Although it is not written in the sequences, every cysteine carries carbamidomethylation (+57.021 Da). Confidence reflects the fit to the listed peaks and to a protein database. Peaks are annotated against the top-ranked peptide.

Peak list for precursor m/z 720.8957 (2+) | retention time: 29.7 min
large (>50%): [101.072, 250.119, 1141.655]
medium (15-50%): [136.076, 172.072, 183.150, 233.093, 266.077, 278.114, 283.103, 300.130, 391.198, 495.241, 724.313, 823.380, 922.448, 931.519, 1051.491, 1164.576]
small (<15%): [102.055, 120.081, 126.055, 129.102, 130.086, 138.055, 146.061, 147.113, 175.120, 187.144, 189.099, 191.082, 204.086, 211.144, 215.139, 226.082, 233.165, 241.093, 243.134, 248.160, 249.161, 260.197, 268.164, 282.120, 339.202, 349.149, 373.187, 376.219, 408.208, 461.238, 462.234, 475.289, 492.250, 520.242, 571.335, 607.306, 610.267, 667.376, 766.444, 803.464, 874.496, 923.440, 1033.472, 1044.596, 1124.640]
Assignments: 101.07 (imm(Q)), 129.10 (y1-H2O), 130.09 (y1-NH3), 147.11 (y1), 172.07 (b2), 248.16 (y2), 268.16 (internal PLG), 282.12 (b3-H2O), 283.10 (b3-NH3), 300.13 (b3), 339.20 (internal QPL), 376.22 (y3), 475.29 (y4), 492.25 (b5-H2O), 571.34 (y11²⁺), 803.46 (y7), 874.50 (y8), 931.52 (y9), 1044.60 (y10), 1124.64 (y11-NH3), 1141.66 (y11)
Candidates, best first: {"NGQPLGASQLVQTK": "99%"}
Modifications: none | Formula: C61H105N19O21 | Precursor error: +2.5 ppm | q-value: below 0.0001 | Residues the ladder does not order: N1-G2, S8-L10
Probable second peptide in the scan: NYIEVVNDSSSSK, 2+, precursor 721.34. Ions: 278.11 (b2), 391.20 (b3), 408.21 (y4), 495.24 (y5), 520.24 (b4), 610.27 (y6), 724.31 (y7), 823.38 (y8), 922.45 (y9), 1051.49 (y10), 1164.58 (y11)

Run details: Apparently 1 µg total protein injected on a Q Exactive with a 12 cm column at room temperature; acetic acid may have been used in extraction. Digestion: trypsin. Spectra were acquired by HCD fragmentation.